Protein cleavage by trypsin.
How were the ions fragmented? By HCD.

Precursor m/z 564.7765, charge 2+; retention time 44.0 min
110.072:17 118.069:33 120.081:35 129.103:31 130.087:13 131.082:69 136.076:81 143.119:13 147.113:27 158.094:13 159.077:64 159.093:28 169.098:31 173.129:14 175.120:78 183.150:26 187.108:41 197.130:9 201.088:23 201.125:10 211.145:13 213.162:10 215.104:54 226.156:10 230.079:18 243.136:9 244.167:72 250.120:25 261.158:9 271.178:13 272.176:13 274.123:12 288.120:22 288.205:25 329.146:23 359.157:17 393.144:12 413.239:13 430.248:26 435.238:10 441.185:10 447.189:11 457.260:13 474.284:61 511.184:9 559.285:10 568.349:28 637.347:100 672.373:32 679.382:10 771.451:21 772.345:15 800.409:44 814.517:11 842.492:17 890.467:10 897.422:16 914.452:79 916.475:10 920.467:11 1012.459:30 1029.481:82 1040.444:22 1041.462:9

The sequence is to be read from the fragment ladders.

At charge 2+, a precursor m/z of 564.7765 gives a neutral mass of 1127.538 Da.

y series, C-terminal end first, starting from the mass of water plus a proton (19.018):
y1 175.120: +156.102 = R
y2 288.205: +113.085 = L/I
y3 474.284: +186.079 = W
y4 637.347: +163.063 = Y
y5 800.409: +163.062 = Y
y6 914.452: +114.043 = N
y7 1029.481: +115.029 = D
Gap between the last y ion and the whole peptide (MH+): 99.06 = V

b-ion ladder, read starting at the N-terminus, from a single proton (1.007):
b2 215.104: +214.097 = a gap that could be D + V
b3 329.146: +114.042 = N

The peptide assignment is VDNYYWLR, for which the calculated mass is 1127.540 Da. Telling L from I takes more than these masses.

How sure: near certain
Fragment assignments: y4 = 637.347; y7 = 1029.481; immonium Y = 136.076; y6 = 914.452; y1 = 175.120; y3 = 474.284; b2 = 215.104; y5 = 800.409; a2 = 187.108; y7-NH3 = 1012.459; immonium W = 159.093; y2 = 288.205; b3 = 329.146; DN internal = 230.079; y6-NH3 = 897.422; y1-NH3 = 158.094; y2-NH3 = 271.178; y3-NH3 = 457.260; DNY internal = 393.144
Apparently also in the isolation window: SAEAVLEWPK, charge 2, m/z 565.30; its peaks: y1 = 147.113; b2 = 159.077; y2 = 244.167; b3 = 288.120; b4 = 359.157; y3 = 430.248; y4 = 559.285; y5 = 672.373